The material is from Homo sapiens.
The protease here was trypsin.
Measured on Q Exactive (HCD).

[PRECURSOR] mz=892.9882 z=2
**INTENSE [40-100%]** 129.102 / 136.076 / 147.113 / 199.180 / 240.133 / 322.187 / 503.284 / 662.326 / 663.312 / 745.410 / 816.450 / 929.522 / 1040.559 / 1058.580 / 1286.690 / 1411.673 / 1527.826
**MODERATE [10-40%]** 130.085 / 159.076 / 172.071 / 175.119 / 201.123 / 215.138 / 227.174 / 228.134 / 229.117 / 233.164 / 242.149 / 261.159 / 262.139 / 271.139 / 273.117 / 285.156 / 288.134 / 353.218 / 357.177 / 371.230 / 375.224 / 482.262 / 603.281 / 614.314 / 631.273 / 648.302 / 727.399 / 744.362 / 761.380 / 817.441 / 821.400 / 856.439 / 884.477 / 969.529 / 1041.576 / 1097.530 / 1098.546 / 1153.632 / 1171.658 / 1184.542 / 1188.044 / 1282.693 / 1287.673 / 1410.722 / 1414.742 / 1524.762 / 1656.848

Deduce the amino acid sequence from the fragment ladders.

The uncharged mass of the precursor at m/z 892.9882 (2+) is 1783.962 Da.

y ladder, read from the C-terminal end, beginning with water plus a proton (19.018):
y1 147.113: +128.095 = K
y2 262.139: +115.026 = D
y3 375.224: +113.085 = L/I
y ion 503.284: +128.060 = a gap consistent with Q, or A + G
y ion 745.410: +242.126 = a gap consistent with E + L/I, or K + N
y ion 816.450: +71.040 = A
y ion 929.522: +113.072 = L/I
y ion 1058.580: +129.058 = E
y ion 1171.658: +113.078 = L/I
y ion 1286.690: +115.032 = D
y ion 1414.742: +128.052 = Q
y ion 1527.826: +113.084 = L/I
From the final y ion to the full peptide (MH+): 257.14 = a gap consistent with E + K, or R + T

b ions, from the N-terminus, starting at a proton (1.007):
b ion 371.230: +370.223 = a gap, not read here
b ion 614.314: +243.084 = a gap consistent with D + Q, or E + N, or G + W
b ion 727.399: +113.085 = L/I
b ion 856.439: +129.040 = E
b ion 969.529: +113.090 = L/I
b ion 1040.559: +71.030 = A
b ion 1153.632: +113.073 = L/I
b ion 1282.693: +129.061 = E

So far the sequence reads [gap 257.14]LQDLELALE[gap 128.060]LDK, with masses in place of the unread parts. Read L as L or I.

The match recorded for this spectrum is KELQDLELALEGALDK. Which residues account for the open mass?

KE weighs 257.138, for the gap of 257.14.
GA weighs 128.059, for the gap of 128.060.
The whole peptide comes to 1783.957 Da, against 1783.962 measured.

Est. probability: 99%
What each peak is: y1-H2O (129.102), y5 (503.284), y8 (816.450), b2-H2O (240.133), y14 (1527.826), y12 (1286.690), b9 (1040.559), y9 (929.522), y10 (1058.580), y1 (147.113), y7 (745.410), y11 (1171.658), b5 (614.314), y13 (1414.742), y2 (262.139), y15 (1656.848), b10 (1153.632), y3 (375.224), b11 (1282.693), y1-NH3 (130.085), b8 (969.529), b7 (856.439), b4-NH3 (482.262), internal-LQD (357.177), internal-DL-CO (201.123), internal-LQ (242.149), b3-H2O (353.218), internal-DL (229.117), b3 (371.230), p-NH3++ (884.477), b6 (727.399)